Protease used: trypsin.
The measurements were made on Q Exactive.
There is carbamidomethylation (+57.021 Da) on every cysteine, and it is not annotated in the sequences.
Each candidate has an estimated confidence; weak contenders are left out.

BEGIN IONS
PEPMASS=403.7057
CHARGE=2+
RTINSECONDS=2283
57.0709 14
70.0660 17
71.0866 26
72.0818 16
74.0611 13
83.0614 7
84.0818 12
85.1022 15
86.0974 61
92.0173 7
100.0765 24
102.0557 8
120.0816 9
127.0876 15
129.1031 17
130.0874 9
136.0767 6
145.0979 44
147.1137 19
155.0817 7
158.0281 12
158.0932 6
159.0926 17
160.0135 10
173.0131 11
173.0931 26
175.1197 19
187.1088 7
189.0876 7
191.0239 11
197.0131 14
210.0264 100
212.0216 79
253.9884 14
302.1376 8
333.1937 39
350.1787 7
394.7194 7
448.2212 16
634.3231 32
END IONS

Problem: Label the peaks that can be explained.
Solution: 147.1137 [y1 +K] | 333.1937 [y2 +W] | 448.2212 [y3 +D] | 634.3231 [y5 +SV] | 173.0931 [b2 +AT] | 129.1031 [y1-H2O] | 130.0874 [y1-NH3] | 155.0817 [b2-H2O] | 145.0979 [a2] | 302.1376 [int. SVD] | 72.0818 [V immonium] | 74.0611 [T immonium] | 84.0818 [K-NH3 immonium] | 159.0926 [W immonium]

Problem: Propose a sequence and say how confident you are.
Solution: ATSVDWK, firm